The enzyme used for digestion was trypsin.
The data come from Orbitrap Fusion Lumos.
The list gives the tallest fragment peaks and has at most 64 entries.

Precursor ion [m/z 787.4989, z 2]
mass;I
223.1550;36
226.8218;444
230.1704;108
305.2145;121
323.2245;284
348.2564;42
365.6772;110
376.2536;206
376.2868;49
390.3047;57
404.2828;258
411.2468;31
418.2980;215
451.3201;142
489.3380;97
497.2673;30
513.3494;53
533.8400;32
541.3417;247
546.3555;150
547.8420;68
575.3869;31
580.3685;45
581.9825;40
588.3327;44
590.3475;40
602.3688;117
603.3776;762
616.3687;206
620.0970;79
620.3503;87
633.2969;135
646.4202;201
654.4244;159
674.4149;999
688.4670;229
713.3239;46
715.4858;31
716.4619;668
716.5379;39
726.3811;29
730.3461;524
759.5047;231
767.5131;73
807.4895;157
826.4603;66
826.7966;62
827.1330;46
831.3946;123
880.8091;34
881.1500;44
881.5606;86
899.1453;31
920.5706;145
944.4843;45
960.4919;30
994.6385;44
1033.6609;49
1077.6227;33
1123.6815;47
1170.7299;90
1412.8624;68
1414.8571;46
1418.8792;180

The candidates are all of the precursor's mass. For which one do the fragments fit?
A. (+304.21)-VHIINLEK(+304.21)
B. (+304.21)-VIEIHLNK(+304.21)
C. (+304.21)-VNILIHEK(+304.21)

Select A ((+304.21)-VHIINLEK(+304.21)). In terms of matched b and y ions, the counts are 13 for A, 6 for B and 6 for C.

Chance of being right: 0.99
What each peak is: 305.2145 -> tag ion, 376.2868 -> a1+, 404.2828 -> b1+, 451.3201 -> y1+, 513.3494 -> a2+, 541.3417 -> b2+, 580.3685 -> y2+, 654.4244 -> b3+, 767.5131 -> b4+, 807.4895 -> y4+, 881.5606 -> b5+, 920.5706 -> y5+, 994.6385 -> b6+, 1033.6609 -> y6+, 1123.6815 -> b7+, 1170.7299 -> y7+